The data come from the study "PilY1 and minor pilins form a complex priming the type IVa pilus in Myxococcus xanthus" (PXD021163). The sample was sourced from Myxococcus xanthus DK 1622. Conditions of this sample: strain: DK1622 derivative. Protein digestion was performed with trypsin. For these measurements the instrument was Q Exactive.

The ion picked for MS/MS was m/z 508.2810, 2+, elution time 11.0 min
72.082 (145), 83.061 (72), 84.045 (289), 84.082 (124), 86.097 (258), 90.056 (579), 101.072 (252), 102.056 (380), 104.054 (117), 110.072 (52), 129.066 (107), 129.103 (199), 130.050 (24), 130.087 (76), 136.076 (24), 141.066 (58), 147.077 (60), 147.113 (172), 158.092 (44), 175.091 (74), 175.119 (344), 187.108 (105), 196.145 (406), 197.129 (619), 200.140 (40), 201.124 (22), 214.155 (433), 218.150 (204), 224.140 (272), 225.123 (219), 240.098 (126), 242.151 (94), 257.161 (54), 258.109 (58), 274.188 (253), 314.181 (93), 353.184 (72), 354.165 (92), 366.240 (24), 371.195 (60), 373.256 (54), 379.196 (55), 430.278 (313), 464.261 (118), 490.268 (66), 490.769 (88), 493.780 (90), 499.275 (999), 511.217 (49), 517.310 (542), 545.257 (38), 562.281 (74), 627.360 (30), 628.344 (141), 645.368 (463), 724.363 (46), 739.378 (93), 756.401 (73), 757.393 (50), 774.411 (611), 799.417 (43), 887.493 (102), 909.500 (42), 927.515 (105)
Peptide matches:
* QLEQSGVVR: almost certain
Monoisotopic mass: 1014.5458 Da
Precursor error: +1.6 ppm
Share of listed intensity explained: 63%
Bonds covered: 8 of 8
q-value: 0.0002
Protein match: Outer membrane efflux protein (MXAN_4176, Q1D4S2)
Protein's organism: Myxococcus xanthus
Stretches of unproven order: none
Assignments: {"499.275": "prec-18^2+", "774.411": "y7", "517.310": "y5", "645.368": "y6", "214.155": "a2", "102.056": "imm E", "175.119": "y1", "430.278": "y4", "84.045": "imm E-18", "224.140": "b2-18", "86.097": "imm L/I", "274.188": "y2", "101.072": "a1", "225.123": "b2-17", "72.082": "imm V", "628.344": "y6-17", "240.098": "internal-EQ-18", "887.493": "y8", "242.151": "b2", "314.181": "y6-18^2+", "354.165": "b3-17", "756.401": "y7-18", "353.184": "b3-18", "371.195": "b3", "258.109": "internal-EQ", "379.196": "y7-17^2+", "373.256": "y3", "257.161": "y2-17", "724.363": "b7-18", "158.092": "y1-17", "627.360": "y6-18"}